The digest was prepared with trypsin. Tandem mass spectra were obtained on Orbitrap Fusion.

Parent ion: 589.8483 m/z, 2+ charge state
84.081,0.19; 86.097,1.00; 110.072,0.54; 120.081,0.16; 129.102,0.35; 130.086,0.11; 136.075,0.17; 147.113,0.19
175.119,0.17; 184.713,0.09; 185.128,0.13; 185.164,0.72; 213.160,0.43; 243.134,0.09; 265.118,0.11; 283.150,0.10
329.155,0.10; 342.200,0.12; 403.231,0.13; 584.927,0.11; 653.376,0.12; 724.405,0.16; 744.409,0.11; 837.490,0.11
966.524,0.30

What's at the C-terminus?
Lysine, K.

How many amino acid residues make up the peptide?
11 residues.

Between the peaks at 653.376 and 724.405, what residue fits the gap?
The peaks are 71.029 apart, matching alanine (A) with residue mass 71.037.

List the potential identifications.
VLELAHIAANK
Match confidence: high, 99%

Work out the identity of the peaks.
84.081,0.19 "K-NH3 immonium"; 86.097,1.00 "L/I immonium"; 110.072,0.54 "H immonium"; 120.081,0.16 "?"; 129.102,0.35 "y1-H2O"; 130.086,0.11 "y1-NH3"; 136.075,0.17 "?"; 147.113,0.19 "y1"
175.119,0.17 "?"; 184.713,0.09 "?"; 185.128,0.13 "internal LA"; 185.164,0.72 "a2"; 213.160,0.43 "b2"; 243.134,0.09 "internal LE"; 265.118,0.11 "?"; 283.150,0.10 "?"
329.155,0.10 "?"; 342.200,0.12 "b3"; 403.231,0.13 "y4"; 584.927,0.11 "?"; 653.376,0.12 "y6"; 724.405,0.16 "y7"; 744.409,0.11 "?"; 837.490,0.11 "y8"
966.524,0.30 "y9"

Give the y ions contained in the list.
y1, y4, y6, y7, y8 and y9.

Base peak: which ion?
It is L/I immonium at m/z 86.097: the immonium ion of leucine or isoleucine.

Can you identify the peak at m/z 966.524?
m/z 966.524 = y9; the last 9 residues (ELAHIAANK), charge 1+.